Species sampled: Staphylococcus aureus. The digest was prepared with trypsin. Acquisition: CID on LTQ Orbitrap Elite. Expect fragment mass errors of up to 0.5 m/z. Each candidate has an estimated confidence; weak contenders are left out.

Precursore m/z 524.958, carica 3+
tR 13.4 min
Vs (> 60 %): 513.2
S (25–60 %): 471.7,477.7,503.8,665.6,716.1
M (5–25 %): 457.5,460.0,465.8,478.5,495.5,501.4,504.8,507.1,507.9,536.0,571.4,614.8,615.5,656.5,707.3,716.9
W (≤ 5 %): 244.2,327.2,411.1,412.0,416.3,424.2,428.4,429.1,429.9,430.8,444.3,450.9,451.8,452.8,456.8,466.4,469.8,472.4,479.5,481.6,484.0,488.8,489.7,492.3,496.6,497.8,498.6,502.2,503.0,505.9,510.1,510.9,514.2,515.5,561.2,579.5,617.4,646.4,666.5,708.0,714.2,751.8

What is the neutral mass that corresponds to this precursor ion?
M = (m/z − 1.00728) × 3 = 1571.852 Da.

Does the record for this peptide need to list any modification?
No modifications to list.

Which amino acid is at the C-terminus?
Lysine (K)

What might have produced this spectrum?
AATTSAPKAKTEATPK - 99%

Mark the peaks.
y(4) (416.3) | y(14)-H2O^3+ (471.7) | y(14)^3+ (477.7) | y(15)-H2O^3+ (495.5) | b(13)^2+ or y(12)^2+ (614.8) | y(6) (646.4) | y(13)^2+ or b(14)^2+ (665.6) | y(14)^2+ (716.1)

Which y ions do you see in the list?
y4, y6 and y14.

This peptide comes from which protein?
Bifunctional autolysin (CNH36_05280, A0AAU8WQ34), residues 178 to 193 (other genes whose proteins hold it: 5).

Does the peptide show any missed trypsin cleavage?
2 skipped, after K8 and K10.